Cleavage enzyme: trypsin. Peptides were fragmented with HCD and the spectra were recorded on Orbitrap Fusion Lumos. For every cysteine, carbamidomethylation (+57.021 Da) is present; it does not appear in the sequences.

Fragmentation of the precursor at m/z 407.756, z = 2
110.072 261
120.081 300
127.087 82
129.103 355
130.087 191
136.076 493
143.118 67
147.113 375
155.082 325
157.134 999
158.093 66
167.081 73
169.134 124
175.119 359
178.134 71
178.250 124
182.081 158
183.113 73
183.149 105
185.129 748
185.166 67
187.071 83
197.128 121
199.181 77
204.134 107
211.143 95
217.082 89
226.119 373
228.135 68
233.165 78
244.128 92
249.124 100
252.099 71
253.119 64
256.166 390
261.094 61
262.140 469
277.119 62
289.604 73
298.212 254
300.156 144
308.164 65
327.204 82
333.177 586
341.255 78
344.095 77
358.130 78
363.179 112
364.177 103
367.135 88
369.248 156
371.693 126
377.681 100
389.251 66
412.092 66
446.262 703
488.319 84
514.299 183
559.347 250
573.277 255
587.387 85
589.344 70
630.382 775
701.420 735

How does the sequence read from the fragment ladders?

A neutral mass of 813.497 Da follows from the precursor at m/z 407.756 with charge 2+.

For the y series, read from the C-terminus and start from water plus a proton (19.018):
y1 147.113: +128.095 = K
y2 262.140: +115.027 = D
y3 333.177: +71.037 = A
y4 446.262: +113.085 = L/I
y5 559.347: +113.085 = L/I
y6 630.382: +71.035 = A
y7 701.420: +71.038 = A
Final y -> MH+: 113.08 = L/I

b series, read from the N-terminus, beginning at a proton (1.007):
b2 185.129: +184.122 = maybe A + L/I; order not shown
b3 256.166: +71.037 = A
b4 369.248: +113.082 = L/I

Match: LAAILADK, calculated mass 813.496 Da. The masses do not tell L from I, so that choice is not read from the ladders.

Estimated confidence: 99%
Peak assignments:
129.103	y1-H2O
130.087	y1-NH3
147.113	y1
157.134	a2
185.129	b2
187.071	int. AD
244.128	y2-H2O
256.166	b3
262.140	y2
298.212	int. AIL
300.156	int. LAD
333.177	y3
341.255	a4
369.248	b4
446.262	y4
559.347	y5
630.382	y6
701.420	y7